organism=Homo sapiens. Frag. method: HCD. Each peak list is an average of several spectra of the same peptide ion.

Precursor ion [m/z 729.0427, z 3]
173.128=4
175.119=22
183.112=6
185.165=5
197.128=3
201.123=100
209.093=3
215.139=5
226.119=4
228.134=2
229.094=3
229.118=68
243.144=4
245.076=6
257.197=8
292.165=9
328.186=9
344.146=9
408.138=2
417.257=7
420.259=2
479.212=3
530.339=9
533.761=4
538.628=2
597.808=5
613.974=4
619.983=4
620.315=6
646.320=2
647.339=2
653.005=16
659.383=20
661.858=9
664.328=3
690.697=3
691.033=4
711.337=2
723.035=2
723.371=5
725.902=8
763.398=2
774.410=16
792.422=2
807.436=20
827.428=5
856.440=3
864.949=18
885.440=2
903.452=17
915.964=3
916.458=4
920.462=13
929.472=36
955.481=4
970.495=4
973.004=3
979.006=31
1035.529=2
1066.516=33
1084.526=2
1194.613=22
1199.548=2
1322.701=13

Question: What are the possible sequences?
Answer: DLVEDYKKKYEDEINKR - confident, 99%

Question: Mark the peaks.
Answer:
a2 201.123
b2 229.118
y14++ 929.472
y8 1066.516
y15++ 979.006
y1 175.119
y9 1194.613
y5 659.383
y12++ 807.436
y13++ 864.949
y7 903.452
y15+++ 653.005
y6 774.410
y14-H2O++ 920.462
y10 1322.701
y10++ 661.858
b3 328.186
internal VED 344.146
y4 530.339
internal YK 292.165
y11++ 725.902
internal KK 257.197
y3 417.257
y14+++ M+1 620.315
internal ED 245.076
prec-NH3+++ 723.371
y9++ 597.808
y14+++ 619.983
y16+++ M+1 691.033
y15-NH3++ 970.495
internal NK 243.144
y8++ 533.761
y13-NH3++ 856.440
y16+++ 690.697
y7-H2O 885.440
prec-H2O+++ 723.035
internal YKK 420.259
internal IN 228.134
internal EDY 408.138